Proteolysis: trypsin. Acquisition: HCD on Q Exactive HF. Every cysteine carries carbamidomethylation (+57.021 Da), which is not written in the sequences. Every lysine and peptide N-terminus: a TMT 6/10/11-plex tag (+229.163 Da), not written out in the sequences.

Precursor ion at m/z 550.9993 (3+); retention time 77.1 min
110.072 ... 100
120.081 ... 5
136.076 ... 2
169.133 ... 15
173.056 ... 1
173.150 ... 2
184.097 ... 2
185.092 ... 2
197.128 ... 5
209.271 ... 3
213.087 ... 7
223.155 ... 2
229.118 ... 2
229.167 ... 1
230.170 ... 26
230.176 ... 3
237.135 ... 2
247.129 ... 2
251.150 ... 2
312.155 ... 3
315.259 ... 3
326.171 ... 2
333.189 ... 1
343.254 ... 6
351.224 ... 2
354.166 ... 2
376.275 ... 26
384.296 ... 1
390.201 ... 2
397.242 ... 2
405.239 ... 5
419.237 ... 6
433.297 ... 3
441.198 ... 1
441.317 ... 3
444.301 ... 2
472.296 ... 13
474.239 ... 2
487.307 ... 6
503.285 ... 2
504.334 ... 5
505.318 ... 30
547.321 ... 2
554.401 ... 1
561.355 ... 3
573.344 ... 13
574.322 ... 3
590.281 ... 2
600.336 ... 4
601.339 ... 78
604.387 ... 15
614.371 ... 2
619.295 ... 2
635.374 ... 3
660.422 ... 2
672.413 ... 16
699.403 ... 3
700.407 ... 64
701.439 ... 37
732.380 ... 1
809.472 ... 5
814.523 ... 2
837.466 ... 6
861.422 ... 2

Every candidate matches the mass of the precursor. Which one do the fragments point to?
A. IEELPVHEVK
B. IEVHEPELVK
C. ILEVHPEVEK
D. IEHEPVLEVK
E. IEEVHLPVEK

IEEVHLPVEK, listed as E.

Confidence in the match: secure
Peak assignments: 110.072: H immonium | 169.133: int(PV-28) | 197.128: int(PV) | 223.155: int(HL-28) | 229.118: int(EV) | 230.170: intact tag | 237.135: int(VH) | 251.150: int(HL) | 315.259: a1 | 326.171: int(PVE) | 343.254: b1 | 351.224: y4(2+) | 376.275: y1 | 419.237: b5(2+) | 444.301: a2 | 472.296: b2 | 487.307: y2-18 | 505.318: y2 | 573.344: a3 | 601.339: b3 | 604.387: y3 | 672.413: a4 | 700.407: b4 | 701.439: y4 | 809.472: a5 | 814.523: y5 | 837.466: b5